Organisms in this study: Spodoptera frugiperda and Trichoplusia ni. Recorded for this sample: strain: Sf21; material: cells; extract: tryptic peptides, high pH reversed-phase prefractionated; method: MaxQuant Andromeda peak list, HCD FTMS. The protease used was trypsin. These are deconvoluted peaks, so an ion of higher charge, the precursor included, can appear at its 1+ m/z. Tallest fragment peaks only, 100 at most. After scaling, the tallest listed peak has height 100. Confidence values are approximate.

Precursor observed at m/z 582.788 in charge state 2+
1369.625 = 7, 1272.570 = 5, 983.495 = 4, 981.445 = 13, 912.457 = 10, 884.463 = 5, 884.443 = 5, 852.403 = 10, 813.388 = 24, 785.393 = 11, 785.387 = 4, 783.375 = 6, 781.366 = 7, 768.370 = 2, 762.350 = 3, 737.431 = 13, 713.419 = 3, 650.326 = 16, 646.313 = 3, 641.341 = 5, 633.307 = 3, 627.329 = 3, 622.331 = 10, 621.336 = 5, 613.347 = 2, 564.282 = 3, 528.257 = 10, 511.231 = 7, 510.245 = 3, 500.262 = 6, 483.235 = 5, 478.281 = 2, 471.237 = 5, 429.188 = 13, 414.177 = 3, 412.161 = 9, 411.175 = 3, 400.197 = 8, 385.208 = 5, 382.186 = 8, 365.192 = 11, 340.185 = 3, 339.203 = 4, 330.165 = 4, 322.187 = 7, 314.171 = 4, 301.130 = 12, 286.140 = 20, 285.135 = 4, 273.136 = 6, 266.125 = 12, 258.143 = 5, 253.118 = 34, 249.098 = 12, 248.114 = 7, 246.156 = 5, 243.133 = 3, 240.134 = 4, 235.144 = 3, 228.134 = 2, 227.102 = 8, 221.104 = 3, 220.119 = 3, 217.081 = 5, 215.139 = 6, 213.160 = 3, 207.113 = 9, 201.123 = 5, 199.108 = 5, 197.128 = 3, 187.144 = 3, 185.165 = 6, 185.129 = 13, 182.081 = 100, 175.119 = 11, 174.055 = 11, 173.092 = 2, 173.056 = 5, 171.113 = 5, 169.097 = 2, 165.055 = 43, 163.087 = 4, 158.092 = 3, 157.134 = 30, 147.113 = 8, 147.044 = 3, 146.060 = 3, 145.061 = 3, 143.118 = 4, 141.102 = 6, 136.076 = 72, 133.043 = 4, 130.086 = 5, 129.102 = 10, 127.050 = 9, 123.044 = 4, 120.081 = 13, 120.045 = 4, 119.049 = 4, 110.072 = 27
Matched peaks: 182.08 [y1 +Y], 253.12 [y2 +A], 173.06 [b2 +GD], 286.14 [b3 +L], 385.21 [b4 +V], 650.33 [b6 +QH], 813.39 [b7 +Y], 912.46 [b8 +V], 983.50 [b9 +A], 145.06 [a2], 258.14 [a3], 622.33 [a6], 785.39 [a7], 884.46 [a8], 365.19 [int(VQH)], 400.20 [int(HYV)], 429.19 [int(QHY)], 471.24 [int(HYVA)], 478.28 [int(LVQH)], 528.26 [int(VQHY)], 110.07 [immonium H], 136.08 [immonium Y]
Peptide candidates:
1. GDLVQHYVAY, very high
Intensity explained: 44%; Bond coverage: 7 of 9; Protein match: E3 ubiquitin-protein ligase listerin (LOC126912747, A0A9R0EBW1); Location: 1496-1505; Observed mass: 1163.561 Da; Stretches of unproven order: G1-D2, Q5-H6